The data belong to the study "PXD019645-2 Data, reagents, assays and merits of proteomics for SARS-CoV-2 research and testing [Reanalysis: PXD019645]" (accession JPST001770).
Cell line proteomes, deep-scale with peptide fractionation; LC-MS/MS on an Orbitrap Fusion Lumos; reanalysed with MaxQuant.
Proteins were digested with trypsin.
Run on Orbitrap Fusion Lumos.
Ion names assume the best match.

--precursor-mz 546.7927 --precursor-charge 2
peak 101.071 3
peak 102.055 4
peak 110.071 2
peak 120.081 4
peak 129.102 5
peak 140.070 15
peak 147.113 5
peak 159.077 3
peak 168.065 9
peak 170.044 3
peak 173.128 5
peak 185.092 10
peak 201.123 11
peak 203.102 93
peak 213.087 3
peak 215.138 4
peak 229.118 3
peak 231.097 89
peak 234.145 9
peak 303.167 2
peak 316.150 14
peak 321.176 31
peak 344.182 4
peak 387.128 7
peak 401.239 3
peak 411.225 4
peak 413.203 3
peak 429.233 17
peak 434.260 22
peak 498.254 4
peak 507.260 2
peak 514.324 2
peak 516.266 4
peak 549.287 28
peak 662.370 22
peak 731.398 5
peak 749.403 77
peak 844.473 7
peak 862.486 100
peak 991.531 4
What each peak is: 147.113 y1 +K; 234.145 y2 +S; 321.176 y3 +S; 434.260 y4 +I; 549.287 y5 +D; 662.370 y6 +I; 749.403 y7 +S; 862.486 y8 +L; 991.531 y9 +E; 231.097 b2 +TE; 344.182 b3 +L; 129.102 y1-H2O; 303.167 y3-H2O; 731.398 y7-H2O; 844.473 y8-H2O; 213.087 b2-H2O; 413.203 b4-H2O; 203.102 a2; 173.128 internal LS-CO; 201.123 internal LS; 229.118 internal ID; 316.150 internal SID; 429.233 internal LSID; 102.055 imm. E
Proposed peptide: TELSIDISSK
Match confidence: low
Other contenders: TEISIDISSK - low
These differ only by I and L, which have the same mass.
Precursor neutral mass: 1091.571 Da